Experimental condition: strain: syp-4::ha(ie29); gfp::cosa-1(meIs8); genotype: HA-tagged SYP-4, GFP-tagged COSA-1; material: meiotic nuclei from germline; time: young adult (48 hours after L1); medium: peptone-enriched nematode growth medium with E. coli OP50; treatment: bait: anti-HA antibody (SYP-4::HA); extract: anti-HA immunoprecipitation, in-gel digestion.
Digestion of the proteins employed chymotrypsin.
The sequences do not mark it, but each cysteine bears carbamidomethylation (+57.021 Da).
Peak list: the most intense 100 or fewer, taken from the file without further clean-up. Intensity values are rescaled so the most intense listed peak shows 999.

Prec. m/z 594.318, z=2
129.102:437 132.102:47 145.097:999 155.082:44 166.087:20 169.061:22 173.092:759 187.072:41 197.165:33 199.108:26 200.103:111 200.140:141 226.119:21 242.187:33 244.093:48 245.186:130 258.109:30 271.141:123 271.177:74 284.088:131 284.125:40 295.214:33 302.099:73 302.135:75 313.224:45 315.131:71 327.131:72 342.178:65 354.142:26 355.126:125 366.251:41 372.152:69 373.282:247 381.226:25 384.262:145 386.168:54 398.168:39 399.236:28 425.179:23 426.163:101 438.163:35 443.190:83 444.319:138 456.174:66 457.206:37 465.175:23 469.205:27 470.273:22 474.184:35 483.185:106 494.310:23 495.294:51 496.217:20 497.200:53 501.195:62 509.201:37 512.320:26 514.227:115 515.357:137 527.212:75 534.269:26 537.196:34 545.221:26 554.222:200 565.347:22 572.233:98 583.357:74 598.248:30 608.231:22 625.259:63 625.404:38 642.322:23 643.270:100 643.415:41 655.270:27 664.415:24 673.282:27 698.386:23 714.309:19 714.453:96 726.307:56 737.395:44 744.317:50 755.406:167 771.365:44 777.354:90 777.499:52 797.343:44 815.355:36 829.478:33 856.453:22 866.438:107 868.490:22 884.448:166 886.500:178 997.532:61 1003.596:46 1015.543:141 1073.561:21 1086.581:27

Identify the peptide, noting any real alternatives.
TAEGDAQAAKLL [99%]

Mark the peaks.
y1+	132.10
a2+	145.10
b2-H2O+	155.08
internal-EG-H2O	169.06
b2+	173.09
internal-EG	187.07
internal-AQ	200.10
internal-AK	200.14
internal-KL	242.19
internal-GDA	244.09
y2+	245.19
internal-AEG	258.11
internal-AQA	271.14
internal-AAK	271.18
internal-EGD-H2O	284.09
b3-H2O+	284.13
internal-EGD	302.10
b3+	302.14
internal-AKL	313.22
internal-DAQ	315.13
internal-AQAA	342.18
internal-GDAQ	372.15
y3+	373.28
internal-AAKL	384.26
internal-DAQA	386.17
internal-QAAK	399.24
y4+	444.32
b5-H2O+	456.17
b5+	474.18
y5+	515.36
b6-H2O+	527.21
b6+	545.22
y6+	643.42
b7-H2O+	655.27
b7+	673.28
y7+	714.45
b8-H2O+	726.31
b8+	744.32
b9-H2O+	797.34
b9+	815.36
y8+	829.48
y9-H2O+	868.49
y9+	886.50
y10-H2O+	997.53
y10+	1015.54
y11+	1086.58

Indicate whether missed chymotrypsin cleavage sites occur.
1; cleavage was missed after L11.

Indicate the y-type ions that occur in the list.
y1, y2, y3, y4, y5, y6, y7, y8, y9, y10 and y11.

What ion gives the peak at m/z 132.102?
The ion observed at m/z 132.102 is y1+. It represents the last residue (L), charge 1+.

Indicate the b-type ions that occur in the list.
b2, b3, b5, b6, b7, b8 and b9.